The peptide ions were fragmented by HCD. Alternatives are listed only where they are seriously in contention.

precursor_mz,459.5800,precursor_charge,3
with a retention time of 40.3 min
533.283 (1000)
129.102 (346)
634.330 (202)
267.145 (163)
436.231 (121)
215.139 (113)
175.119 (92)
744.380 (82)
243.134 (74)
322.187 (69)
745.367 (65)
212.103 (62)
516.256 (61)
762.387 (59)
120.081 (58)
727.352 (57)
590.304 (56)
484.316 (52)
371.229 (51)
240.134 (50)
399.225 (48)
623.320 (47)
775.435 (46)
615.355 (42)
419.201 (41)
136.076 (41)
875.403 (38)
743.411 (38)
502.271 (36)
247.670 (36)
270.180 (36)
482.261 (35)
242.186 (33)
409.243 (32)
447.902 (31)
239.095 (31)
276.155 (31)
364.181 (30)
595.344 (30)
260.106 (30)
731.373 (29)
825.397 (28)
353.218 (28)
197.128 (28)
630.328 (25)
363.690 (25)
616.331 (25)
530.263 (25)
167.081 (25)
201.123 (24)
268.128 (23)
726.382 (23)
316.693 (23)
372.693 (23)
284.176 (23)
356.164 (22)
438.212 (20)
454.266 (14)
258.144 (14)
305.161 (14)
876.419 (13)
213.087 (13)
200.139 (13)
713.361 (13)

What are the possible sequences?
1. LKELMQTPNFR (prob. 0.90)

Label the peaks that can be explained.
120.081 is immonium F, 175.119 is y1+, 212.103 is int PN, 215.139 is int EL-CO, 240.134 is int KE-H2O, 242.186 is b2+, 243.134 is int EL, 258.144 is int KE, 260.106 is int MQ, 267.145 is y4++, 305.161 is y2-NH3+, 322.187 is y2+, 353.218 is b3-H2O+, 371.229 is b3+, 372.693 is y6-H2O++, 419.201 is y3-NH3+, 436.231 is y3+, 438.212 is y7-H2O++, 484.316 is b4+, 502.271 is int KELM, 516.256 is y4-NH3+, 533.283 is y4+, 615.355 is b5+, 623.320 is y10-H2O++, 634.330 is y5+, 726.382 is b6-NH3+, 743.411 is b6+, 744.380 is y6-H2O+, 745.367 is y6-NH3+, 762.387 is y6+